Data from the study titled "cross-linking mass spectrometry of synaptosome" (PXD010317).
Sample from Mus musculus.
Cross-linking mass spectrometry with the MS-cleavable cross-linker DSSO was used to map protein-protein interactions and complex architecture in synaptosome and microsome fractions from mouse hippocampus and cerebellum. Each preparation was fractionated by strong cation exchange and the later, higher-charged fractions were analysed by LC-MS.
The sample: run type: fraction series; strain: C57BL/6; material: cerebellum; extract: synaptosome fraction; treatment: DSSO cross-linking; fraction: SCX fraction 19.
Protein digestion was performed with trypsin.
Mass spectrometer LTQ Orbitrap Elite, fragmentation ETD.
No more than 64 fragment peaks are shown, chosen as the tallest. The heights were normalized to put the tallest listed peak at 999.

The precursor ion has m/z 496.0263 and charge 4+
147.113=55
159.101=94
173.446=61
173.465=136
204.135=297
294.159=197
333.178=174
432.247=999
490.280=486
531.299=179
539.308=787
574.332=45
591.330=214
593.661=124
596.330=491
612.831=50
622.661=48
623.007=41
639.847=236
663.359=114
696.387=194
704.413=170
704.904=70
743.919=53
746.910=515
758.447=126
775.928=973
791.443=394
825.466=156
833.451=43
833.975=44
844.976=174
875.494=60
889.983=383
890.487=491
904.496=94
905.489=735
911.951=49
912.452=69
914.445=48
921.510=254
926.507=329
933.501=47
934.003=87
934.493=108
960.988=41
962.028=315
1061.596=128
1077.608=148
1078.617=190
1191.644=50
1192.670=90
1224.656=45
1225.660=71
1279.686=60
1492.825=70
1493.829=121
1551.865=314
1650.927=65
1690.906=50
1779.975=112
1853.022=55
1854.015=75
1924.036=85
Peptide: VSEVKPTYRNSITVPYK
Certainty: almost certain, 99%
Alternative assignments: none close
Precursor error: +4.1 ppm
Species: Mus musculus
Peak assignments:
  147.113 y1
  294.159 z2
  490.280 z4
  591.330 z5
  704.413 z6
  791.443 z7
  905.489 z8
  1061.596 z9
  531.299 z9(2+)
  1224.656 z10
  612.831 z10(2+)
  663.359 z11(2+)
  775.928 z13(2+)
  825.466 z14(2+)
  889.983 z15(2+)
  593.661 z15(3+)
  933.501 z16(2+)
  204.135 c2
  333.178 c3
  432.247 c4
  758.447 c7
  921.510 c8
  1077.608 c9
  539.308 c9(2+)
  1191.644 c10
  596.330 c10(2+)
  639.847 c11(2+)
  696.387 c12(2+)
  1492.825 c13
  746.910 c13(2+)
  844.976 c15(2+)
  926.507 c16(2+)
  1225.660 z10+H
  1551.865 z13+H
  1650.927 z14+H
  1779.975 z15+H
  890.487 z15(2+) 13C
  934.003 z16(2+) 13C
  1078.617 c9 13C
  1493.829 c13 13C